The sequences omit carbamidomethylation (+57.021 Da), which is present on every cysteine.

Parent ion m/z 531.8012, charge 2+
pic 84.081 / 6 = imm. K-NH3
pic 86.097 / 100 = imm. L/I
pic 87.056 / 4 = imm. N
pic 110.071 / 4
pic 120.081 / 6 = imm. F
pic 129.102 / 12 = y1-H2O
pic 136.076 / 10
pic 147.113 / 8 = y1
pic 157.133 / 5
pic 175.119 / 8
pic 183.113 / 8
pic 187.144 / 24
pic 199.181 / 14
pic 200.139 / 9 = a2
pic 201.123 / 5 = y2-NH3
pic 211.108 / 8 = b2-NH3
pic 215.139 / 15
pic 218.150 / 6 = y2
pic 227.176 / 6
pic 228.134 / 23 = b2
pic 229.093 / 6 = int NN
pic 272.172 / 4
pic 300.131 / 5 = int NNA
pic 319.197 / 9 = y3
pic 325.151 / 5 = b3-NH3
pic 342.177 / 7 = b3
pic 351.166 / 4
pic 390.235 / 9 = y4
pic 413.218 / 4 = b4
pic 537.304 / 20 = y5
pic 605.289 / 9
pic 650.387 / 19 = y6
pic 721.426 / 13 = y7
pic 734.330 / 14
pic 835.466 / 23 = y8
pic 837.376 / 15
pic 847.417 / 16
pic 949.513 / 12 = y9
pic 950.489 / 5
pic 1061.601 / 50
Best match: INNALFATAK (99%)
Molecular formula: C48H79N13O14; Monoisotopic mass: 1061.5869 Da; Share of listed intensity explained: 60%; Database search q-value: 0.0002; Observed mass: 1061.588 Da; Order taken from the database: none

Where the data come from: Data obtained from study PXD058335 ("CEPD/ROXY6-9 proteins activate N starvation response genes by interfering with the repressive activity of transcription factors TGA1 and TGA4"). The sample under study is from Arabidopsis thaliana. Recorded for this sample: strain: Col-0; material: root; treatment: biotin 150 µM, 1 h; extract: streptavidin pull-down of biotinylated proteins. Enzyme used for proteolysis: trypsin. Instrument | Q Exactive HF. Fragments with a clear isotope pattern were recalculated as singly charged ions.